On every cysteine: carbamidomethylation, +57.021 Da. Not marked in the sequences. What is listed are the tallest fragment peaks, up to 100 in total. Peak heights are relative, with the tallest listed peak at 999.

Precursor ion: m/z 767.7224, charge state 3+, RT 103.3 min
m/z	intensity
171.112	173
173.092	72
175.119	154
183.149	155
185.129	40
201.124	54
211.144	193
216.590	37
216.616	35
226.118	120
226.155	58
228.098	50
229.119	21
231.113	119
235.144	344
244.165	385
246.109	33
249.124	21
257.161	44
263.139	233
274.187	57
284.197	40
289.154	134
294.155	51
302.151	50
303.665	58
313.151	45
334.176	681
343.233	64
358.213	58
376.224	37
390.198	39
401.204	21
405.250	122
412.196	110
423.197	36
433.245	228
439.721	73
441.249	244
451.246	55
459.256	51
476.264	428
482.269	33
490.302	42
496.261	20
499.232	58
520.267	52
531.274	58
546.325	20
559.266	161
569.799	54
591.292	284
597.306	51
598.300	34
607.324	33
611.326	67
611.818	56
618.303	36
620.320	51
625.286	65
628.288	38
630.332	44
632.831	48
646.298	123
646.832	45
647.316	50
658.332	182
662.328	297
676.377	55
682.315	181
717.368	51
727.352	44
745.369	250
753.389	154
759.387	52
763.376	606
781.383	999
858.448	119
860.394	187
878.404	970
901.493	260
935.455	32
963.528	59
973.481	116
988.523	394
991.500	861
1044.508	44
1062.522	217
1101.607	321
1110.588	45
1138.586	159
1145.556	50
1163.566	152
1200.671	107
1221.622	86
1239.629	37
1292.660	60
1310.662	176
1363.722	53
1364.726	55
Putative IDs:
1. SSAIEHGVPLFTALDTADAMVR, 0.99
Formula: C100H161N27O33S
Monoisotopic mass: 2300.1471 Da
Share of listed intensity explained: 53%
Bond coverage: 16 of 21
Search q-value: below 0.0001
Source protein: Carbamoyl phosphate synthase large chain (carB, Q8DUP3)
Species: Streptococcus mutans
Neutral mass: 2300.145 Da
Order taken from the database: S1-A3, I4-H6, A19-M20
Annotation: 175.119 is y1; 274.187 is y2; 476.264 is y4; 591.292 is y5; 662.328 is y6; 763.376 is y7; 878.404 is y8; 1062.522 is y10; 1163.566 is y11; 246.109 is b3; 313.151 is b6++; 682.315 is b7; 781.383 is b8; 439.721 is b9++; 496.261 is b10++; 1138.586 is b11; 569.799 is b11++; 1239.629 is b12; 620.320 is b12++; 1310.662 is b13; 257.161 is y2-NH3; 745.369 is y7-H2O; 860.394 is y8-H2O; 973.481 is y9-H2O; 1044.508 is y10-H2O; 1145.556 is y11-H2O; 647.316 is y12-NH3++; 228.098 is b3-H2O; 1221.622 is b12-H2O; 1292.660 is b13-H2O; 646.832 is b13-H2O++; 753.389 is a8; 1110.588 is a11; 173.092 is internal TA; 183.149 is internal PL-CO; 185.129 is internal AI; 201.124 is internal LD-CO; 211.144 is internal PL; 229.119 is internal LD; 231.113 is internal FT-H2O; 249.124 is internal FT; 294.155 is internal HGV; 302.151 is internal AMV; 358.213 is internal PLF; 401.204 is internal SAIE; 423.197 is internal EHGV; 433.245 is internal LFTA; 459.256 is internal PLFT

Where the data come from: The sample is from Streptococcus mutans serotype C. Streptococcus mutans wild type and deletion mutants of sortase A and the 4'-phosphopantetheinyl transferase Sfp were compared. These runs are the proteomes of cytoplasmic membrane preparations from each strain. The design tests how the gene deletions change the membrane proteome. Recorded for this sample: material: cytoplasmic membrane; medium: Terleckyj defined medium; genotype: wild type. Protein cleavage by trypsin. These spectra were measured on Q Exactive HF.